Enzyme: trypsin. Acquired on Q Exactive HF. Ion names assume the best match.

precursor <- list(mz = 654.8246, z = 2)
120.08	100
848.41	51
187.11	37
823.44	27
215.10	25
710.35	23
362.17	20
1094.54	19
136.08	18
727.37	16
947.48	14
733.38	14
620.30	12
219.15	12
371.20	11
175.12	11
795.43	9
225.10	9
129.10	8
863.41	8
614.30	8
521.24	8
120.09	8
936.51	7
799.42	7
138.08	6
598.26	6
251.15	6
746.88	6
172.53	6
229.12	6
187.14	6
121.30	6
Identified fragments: 120.08 -> Imm-F; 175.12 -> y1; 187.11 -> a2; 215.10 -> b2; 362.17 -> b3; 733.38 -> y5; 848.41 -> y6; 947.48 -> y7; 1094.54 -> y8
Plausible peptides:
1. DVFVDVLC[Carbamidomethyl]WR (confidence 98%)
Modifications: carbamidomethylation on C8; Chemical formula: C60H89N15O16S; Precursor error: +1.1 ppm; Explained intensity: 55%; Bonds covered: 5 of 9; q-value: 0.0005